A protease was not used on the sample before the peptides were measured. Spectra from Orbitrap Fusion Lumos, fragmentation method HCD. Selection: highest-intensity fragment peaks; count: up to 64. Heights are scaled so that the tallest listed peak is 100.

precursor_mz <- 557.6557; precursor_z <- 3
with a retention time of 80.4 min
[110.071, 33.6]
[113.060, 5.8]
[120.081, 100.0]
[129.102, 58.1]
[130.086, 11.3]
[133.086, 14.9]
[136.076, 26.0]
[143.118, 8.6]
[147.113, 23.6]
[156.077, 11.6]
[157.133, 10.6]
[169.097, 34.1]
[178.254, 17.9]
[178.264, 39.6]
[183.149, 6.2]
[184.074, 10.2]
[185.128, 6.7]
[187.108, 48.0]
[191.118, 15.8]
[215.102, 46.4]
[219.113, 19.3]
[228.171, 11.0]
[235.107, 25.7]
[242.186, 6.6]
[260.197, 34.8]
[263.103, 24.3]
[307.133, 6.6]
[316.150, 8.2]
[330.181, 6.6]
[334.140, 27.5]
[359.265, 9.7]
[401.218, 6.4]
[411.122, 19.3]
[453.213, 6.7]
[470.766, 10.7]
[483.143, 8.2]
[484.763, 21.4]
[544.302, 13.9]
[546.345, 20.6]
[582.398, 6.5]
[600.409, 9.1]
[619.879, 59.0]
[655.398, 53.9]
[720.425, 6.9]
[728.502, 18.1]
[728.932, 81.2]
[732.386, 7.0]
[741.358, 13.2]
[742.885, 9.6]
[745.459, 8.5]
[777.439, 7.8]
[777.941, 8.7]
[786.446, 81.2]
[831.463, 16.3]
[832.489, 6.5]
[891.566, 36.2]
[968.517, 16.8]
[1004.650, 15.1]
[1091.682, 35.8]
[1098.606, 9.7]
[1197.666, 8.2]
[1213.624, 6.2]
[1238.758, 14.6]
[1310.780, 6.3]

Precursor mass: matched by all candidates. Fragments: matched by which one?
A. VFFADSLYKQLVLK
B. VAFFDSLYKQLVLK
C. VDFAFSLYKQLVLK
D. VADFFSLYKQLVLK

(C)
The matched b and y ions number 10 for A, 10 for B, 15 for C and 12 for D.

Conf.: 99%
Annotation: 120.081 -> immonium F, 129.102 -> y1-18, 130.086 -> y1-17, 136.076 -> immonium Y, 147.113 -> y1, 187.108 -> a2, 191.118 -> FA-28 internal, 215.102 -> b2, 219.113 -> FA internal, 235.107 -> FS internal, 242.186 -> y2-18, 260.197 -> y2, 263.103 -> DF internal, 334.140 -> DFA internal, 359.265 -> y3, 453.213 -> FAFS internal, 546.345 -> y9^2+, 600.409 -> y5, 619.879 -> y10^2+, 655.398 -> y11^2+, 720.425 -> y12-17^2+, 728.502 -> y6, 728.932 -> y12^2+, 777.439 -> y13-18^2+, 777.941 -> y13-18^2+ 13C, 786.446 -> y13^2+, 891.566 -> y7, 1004.650 -> y8, 1091.682 -> y9, 1238.758 -> y10